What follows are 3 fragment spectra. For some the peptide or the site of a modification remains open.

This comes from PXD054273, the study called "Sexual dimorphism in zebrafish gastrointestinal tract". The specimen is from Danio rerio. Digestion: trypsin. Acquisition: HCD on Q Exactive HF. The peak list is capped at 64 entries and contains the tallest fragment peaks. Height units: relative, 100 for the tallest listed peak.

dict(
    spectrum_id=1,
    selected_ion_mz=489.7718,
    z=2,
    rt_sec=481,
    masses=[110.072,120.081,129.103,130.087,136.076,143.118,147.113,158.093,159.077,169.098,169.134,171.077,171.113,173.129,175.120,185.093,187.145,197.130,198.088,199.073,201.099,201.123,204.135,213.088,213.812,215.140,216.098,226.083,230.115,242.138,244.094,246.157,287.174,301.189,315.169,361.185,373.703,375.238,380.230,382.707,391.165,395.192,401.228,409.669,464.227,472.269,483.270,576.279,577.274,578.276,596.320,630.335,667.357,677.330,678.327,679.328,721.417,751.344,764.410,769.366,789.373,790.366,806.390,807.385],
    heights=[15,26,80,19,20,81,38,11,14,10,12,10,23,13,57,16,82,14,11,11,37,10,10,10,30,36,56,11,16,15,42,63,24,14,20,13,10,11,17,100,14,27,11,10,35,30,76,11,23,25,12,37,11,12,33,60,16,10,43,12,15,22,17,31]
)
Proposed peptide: TLPASHAPGK - very high, 99%
Backbone bonds with an ion: 6 of 9; Taxon: Danio rerio; Neutral mass: 977.529 Da; Cleavage: one end was not made by the enzyme
Matched peaks: y1 at 147.113 | y2 at 204.135 | y3 at 301.189 | y6 at 596.320 | y7 at 667.357 | y8 at 764.410 | y8^2+ at 382.707 | b2 at 215.140 | y1-H2O at 129.103 | y1-NH3 at 130.087 | y8-H2O^2+ at 373.703 | b2-H2O at 197.130 | a2 at 187.145 | internal PASHA at 464.227 | Imm-H at 110.072

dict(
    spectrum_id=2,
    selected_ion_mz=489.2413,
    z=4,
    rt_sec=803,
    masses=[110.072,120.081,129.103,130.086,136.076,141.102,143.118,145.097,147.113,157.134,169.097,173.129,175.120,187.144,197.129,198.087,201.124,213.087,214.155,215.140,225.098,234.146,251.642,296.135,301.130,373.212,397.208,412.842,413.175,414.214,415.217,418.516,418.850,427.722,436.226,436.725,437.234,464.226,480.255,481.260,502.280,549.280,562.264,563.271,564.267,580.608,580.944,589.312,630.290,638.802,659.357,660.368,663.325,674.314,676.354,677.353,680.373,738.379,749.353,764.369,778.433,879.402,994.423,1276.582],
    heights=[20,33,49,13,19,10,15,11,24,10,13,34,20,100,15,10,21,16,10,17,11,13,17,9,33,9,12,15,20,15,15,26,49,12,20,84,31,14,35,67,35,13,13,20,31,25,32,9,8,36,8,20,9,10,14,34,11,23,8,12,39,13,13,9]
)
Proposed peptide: TLPASHAPGKDDTNC(cam)LTR - very high, 99%
Backbone bonds with an ion: 9 of 17; Taxon: Danio rerio; Neutral mass: 1952.936 Da; Cleavage: one end was not made by the enzyme
Matched peaks: y1 at 175.120 | y4 at 549.280 | y5 at 663.325 | y6 at 764.369 | y7 at 879.402 | y8 at 994.423 | y11 at 1276.582 | y11^2+ at 638.802 | y12^2+ at 674.314 | y16^3+ at 580.608 | b2 at 215.140 | y11-NH3^2+ at 630.290 | b2-H2O at 197.129 | b6-H2O at 589.312 | a2 at 187.144 | internal ASH at 296.135 | internal PASHA at 464.226 | Imm-H at 110.072 | y16^3+ isotope at 580.944

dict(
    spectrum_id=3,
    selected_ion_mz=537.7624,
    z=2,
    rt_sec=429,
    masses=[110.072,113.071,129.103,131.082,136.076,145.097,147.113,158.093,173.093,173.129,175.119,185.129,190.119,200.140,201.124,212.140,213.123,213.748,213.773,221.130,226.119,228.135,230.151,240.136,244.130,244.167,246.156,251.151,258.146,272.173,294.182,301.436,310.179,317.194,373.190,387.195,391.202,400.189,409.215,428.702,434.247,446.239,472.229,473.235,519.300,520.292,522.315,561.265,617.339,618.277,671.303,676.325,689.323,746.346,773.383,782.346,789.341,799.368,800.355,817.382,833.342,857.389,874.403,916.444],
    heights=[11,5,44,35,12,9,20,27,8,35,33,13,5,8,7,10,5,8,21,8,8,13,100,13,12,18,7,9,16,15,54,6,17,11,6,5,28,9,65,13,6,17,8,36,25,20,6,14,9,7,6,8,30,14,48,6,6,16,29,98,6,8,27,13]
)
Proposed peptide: (cam)-TVQQDEAAR - moderate, 75%
Neutral mass: 1073.510 Da
Matched peaks: y1 at 175.119 | y2 at 246.156 | y3 at 317.194 | y4 at 446.239 | y5 at 561.265 | y6 at 689.323 | y7 at 817.382 | y8 at 916.444 | b2 at 258.146 | y1-NH3 at 158.093 | y7-H2O at 799.368 | y7-NH3 at 800.355 | y7-H2O^2+ at 400.189 | b2-H2O at 240.136 | a1 at 131.082 | a2 at 230.151